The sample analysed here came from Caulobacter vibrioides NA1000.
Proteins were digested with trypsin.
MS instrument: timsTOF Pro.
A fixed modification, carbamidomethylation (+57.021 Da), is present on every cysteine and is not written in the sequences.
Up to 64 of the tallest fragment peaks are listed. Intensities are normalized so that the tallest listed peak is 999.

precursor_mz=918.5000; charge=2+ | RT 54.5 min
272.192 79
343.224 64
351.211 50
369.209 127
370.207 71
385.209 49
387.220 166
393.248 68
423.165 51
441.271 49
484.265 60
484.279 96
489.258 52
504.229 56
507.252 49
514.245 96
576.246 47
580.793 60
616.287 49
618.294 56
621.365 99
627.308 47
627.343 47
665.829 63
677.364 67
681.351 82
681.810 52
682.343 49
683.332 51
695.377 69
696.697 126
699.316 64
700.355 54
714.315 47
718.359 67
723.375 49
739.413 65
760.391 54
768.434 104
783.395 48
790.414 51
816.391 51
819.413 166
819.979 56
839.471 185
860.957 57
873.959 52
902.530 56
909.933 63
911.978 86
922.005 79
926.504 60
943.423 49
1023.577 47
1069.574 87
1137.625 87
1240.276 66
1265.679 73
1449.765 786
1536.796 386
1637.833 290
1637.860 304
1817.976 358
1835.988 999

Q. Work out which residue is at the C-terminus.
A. That is lysine (K).

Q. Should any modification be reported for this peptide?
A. No modifications to list.

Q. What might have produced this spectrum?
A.
#1 VVTSPSQNLAAFDLFVK (0.99)

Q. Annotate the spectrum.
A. p (1835.988) | y(13) (1449.765) | y(14) (1536.796) | y(15) (1637.860) | y(7) (839.471) | b(4) (387.220) | b(4)-H2O (369.209) | y(6) (768.434) | y(5) (621.365) | b(5) (484.279) | y(10) (1137.625) | b(7)-H2O (681.351) | a(3) (272.192) | y(11) (1265.679) | int. NLAA (370.207) | y(3) (393.248) | b(9) (926.504) | y(14)-NH3(2+) (760.391) | int. VTSP (385.209) | b(7)-NH3 (682.343) | y(9) (1023.577)

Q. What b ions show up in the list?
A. b4, b5 and b9.

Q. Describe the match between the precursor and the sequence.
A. The mass error is +1.4 ppm, as the calculated m/z is 918.4987.